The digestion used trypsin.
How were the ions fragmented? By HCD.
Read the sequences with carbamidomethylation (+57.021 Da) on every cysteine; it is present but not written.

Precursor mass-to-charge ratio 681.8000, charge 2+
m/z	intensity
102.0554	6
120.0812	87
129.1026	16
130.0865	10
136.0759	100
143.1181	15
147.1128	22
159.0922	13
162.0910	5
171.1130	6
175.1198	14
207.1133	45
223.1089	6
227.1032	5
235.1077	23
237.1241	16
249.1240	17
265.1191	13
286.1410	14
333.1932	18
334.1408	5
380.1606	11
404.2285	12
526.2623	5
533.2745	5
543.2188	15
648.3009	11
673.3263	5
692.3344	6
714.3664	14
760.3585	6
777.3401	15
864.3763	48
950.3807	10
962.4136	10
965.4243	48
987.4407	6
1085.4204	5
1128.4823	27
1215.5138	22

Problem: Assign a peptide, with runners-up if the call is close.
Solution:
#1 FSYTSEDEAWK, probability 0.99

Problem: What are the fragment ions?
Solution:
* 102.0554 = Imm-E
* 120.0812 = Imm-F
* 129.1026 = y1-18
* 130.0865 = y1-17
* 136.0759 = Imm-Y
* 147.1128 = y1
* 159.0922 = Imm-W
* 207.1133 = a2
* 235.1077 = b2
* 237.1241 = internal-YT-28
* 265.1191 = internal-YT
* 333.1932 = y2
* 380.1606 = b3-18
* 404.2285 = y3
* 533.2745 = y4
* 648.3009 = y5
* 777.3401 = y6
* 864.3763 = y7
* 965.4243 = y8
* 1128.4823 = y9
* 1215.5138 = y10

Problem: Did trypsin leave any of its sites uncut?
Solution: No missed cleavages.

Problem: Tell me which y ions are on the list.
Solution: y1, y2, y3, y4, y5, y6, y7, y8, y9 and y10.

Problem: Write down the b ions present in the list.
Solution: b2.

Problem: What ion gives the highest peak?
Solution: The peak at m/z 136.0759 belongs to Imm-Y, i.e. the immonium ion of tyrosine.